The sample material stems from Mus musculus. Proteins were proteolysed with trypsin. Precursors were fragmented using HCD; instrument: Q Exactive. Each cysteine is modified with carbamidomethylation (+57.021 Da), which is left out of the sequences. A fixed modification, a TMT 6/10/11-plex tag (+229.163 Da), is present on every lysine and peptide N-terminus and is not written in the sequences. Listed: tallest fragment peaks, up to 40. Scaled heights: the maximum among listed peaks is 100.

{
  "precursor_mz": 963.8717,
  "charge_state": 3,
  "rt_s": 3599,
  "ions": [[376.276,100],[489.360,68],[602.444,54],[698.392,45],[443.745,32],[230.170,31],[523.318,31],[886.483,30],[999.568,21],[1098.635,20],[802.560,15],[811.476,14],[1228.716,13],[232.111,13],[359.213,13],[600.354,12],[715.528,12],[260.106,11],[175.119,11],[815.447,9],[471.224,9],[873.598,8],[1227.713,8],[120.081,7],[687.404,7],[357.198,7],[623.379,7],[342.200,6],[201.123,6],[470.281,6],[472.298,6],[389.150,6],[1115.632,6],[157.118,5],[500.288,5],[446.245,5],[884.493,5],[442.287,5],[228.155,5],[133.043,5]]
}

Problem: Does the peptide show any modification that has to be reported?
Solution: No.

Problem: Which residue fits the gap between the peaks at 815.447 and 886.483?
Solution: The residue mass of alanine (A) is 71.037, which matches the gap of 71.036.

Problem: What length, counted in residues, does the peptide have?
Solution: Residue count: 22.

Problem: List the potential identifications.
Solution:
1. ELQTNALVCVENSTDLASILIK	0.99

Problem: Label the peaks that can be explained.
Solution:
133.043  immonium C(cam)
201.123  SI internal
230.170  intact tag
232.111  VC-CO internal
260.106  VC internal
359.213  b1+
376.276  y1+
389.150  CVE internal
472.298  b2+
489.360  y2+
600.354  b3+
602.444  y3+
715.528  y4+
802.560  y5+
815.447  b5+
873.598  y6+
886.483  b6+
999.568  b7+
1098.635  b8+

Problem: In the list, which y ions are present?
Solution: y1, y2, y3, y4, y5 and y6.

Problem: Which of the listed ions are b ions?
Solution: b1, b2, b3, b5, b6, b7 and b8.

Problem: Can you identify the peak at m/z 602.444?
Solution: m/z 602.444 is assigned as y3+, that is, the last 3 residues (LIK), charge 1+.

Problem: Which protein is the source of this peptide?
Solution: Titin (Ttn, A2ASS6), residues 28701 to 28722.